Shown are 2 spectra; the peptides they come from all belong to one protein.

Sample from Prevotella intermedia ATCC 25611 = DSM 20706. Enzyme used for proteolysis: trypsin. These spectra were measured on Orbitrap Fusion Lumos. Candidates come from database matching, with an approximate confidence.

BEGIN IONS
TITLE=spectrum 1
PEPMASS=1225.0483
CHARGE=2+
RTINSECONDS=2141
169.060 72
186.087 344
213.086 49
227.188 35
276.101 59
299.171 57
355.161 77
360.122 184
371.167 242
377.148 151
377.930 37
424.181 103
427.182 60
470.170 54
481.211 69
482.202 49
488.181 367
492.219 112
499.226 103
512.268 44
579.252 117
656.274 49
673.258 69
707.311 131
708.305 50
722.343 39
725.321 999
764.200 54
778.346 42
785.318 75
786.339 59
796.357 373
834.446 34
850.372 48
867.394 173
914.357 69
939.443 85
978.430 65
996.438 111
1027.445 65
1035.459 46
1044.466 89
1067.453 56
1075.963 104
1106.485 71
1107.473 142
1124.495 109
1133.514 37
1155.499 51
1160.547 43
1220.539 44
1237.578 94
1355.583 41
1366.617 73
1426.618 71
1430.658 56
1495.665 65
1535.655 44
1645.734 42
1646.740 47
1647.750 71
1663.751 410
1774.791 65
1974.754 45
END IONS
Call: GQIPDM(ox)QPAEEIQEAAPEQHSQ
Assignment confidence: probable
Identified fragments: 169.060 -> b2-NH3, 186.087 -> b2, 213.086 -> int(PD), 276.101 -> int(M(ox)Q), 299.171 -> b3, 355.161 -> int(PEQ), 360.122 -> int(PDM(ox)), 371.167 -> y3, 427.182 -> int(PAEE), 481.211 -> y4-H2O, 482.202 -> y4-NH3, 488.181 -> int(PDM(ox)Q), 492.219 -> int(PEQH), 499.226 -> y4, 579.252 -> int(PEQHS), 656.274 -> int(PDM(ox)QPA), 707.311 -> y6-H2O, 722.343 -> b7-CH4SO, 725.321 -> y6, 778.346 -> y7-H2O, 786.339 -> b7, 796.357 -> y7, 850.372 -> y8-NH3, 867.394 -> y8, 978.430 -> y9-H2O, 996.438 -> y9, 1027.445 -> y18(2+), 1067.453 -> y19-NH3(2+), 1075.963 -> y19(2+), 1106.485 -> y10-H2O, 1107.473 -> y10-NH3, 1124.495 -> y10, 1237.578 -> y11, 1366.617 -> y12, 1495.665 -> y13, 1645.734 -> y15-H2O, 1646.740 -> y15-NH3, 1647.750 -> y15-NH3 13C, 1663.751 -> y15, 1774.791 -> y16-NH3

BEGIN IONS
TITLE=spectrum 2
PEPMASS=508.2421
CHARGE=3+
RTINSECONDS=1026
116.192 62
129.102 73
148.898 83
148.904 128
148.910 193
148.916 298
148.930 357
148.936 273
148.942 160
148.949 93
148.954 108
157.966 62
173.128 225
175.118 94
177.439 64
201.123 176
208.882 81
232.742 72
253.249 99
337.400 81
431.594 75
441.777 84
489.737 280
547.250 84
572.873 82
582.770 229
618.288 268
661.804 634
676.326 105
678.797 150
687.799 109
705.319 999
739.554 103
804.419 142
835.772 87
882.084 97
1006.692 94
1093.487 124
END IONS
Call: ISSAADC(pam)KDEKER
Assignment confidence: probable
Identified fragments: 173.128 -> a2, 175.118 -> y1, 201.123 -> b2, 489.737 -> y7(2+), 547.250 -> y8(2+), 582.770 -> y9(2+), 618.288 -> y10(2+), 661.804 -> y11(2+), 676.326 -> y5, 705.319 -> y12(2+), 804.419 -> y6, 1093.487 -> y8

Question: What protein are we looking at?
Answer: Protein translocase subunit SecA (secA, A0A0T7APW0).

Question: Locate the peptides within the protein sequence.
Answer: ISSAADCKDEKER (357-369), GQIPDMQPAEEIQEAAPEQHSQ (1034-1055).

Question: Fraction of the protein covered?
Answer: 35 of 1118 residues, which is 3%.